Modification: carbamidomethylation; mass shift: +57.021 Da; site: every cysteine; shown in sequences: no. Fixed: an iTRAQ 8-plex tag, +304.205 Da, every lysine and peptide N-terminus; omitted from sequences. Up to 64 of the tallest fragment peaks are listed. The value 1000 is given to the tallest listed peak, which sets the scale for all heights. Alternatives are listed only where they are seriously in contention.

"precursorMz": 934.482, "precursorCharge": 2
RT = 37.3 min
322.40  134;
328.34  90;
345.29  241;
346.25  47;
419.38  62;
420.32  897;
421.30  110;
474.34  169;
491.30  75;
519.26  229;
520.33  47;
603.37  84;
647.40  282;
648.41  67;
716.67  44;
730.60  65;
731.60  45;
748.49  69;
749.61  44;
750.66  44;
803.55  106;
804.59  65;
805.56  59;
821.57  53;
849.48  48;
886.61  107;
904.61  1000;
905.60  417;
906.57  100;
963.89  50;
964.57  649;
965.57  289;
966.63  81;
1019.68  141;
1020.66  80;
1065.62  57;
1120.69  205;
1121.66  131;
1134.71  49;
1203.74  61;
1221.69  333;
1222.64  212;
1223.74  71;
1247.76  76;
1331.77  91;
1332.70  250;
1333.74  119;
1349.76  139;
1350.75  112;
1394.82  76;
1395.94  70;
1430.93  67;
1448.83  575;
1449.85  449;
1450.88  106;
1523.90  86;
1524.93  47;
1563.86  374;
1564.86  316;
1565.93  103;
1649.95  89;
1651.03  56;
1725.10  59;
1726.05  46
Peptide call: DVQTTDTSIEELGR (confident)
Mods: only the fixed ones; Elemental formula: C70[13C]7H130N21[15N]O31; Theoretical neutral mass: 1866.9478 Da; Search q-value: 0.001; Stretches of unproven order: S8-I9, L12-R14
Identified fragments: 328.34: y3-17, 345.29: y3, 420.32: b1, 421.30: b1 iso1, 474.34: y4, 491.30: a2, 519.26: b2, 520.33: b2 iso1, 603.37: y5, 647.40: b3, 648.41: b3 iso1, 730.60: b4-18, 748.49: b4, 803.55: y7, 804.59: y7 iso1, 821.57: a5, 849.48: b5, 886.61: y8-18, 904.61: y8, 905.60: y8 iso1, 964.57: b6, 965.57: b6 iso1, 1019.68: y9, 1020.66: y9 iso1, 1065.62: b7, 1120.69: y10, 1121.66: y10 iso1, 1134.71: b8-18, 1203.74: y11-18, 1221.69: y11, 1222.64: y11 iso1, 1247.76: b9-18, 1331.77: y12-18, 1332.70: y12-17, 1333.74: y12-17 iso1, 1349.76: y12, 1350.75: y12 iso1, 1394.82: b10, 1395.94: b10 iso1, 1430.93: y13-18, 1448.83: y13, 1449.85: y13 iso1, 1523.90: b11, 1524.93: b11 iso1

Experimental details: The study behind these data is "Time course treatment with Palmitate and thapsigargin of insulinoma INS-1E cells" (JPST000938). The sample comes from Rattus rattus. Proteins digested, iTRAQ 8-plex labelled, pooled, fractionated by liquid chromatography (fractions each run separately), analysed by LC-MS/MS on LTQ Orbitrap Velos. Conditions of this sample: material: INS-1E insulinoma cells; strain: INS-1E. Digestion protease: trypsin. Instrument: LTQ Orbitrap Velos (fragmentation by CID). Low-resolution MS/MS; allow 0.5 m/z on fragment masses.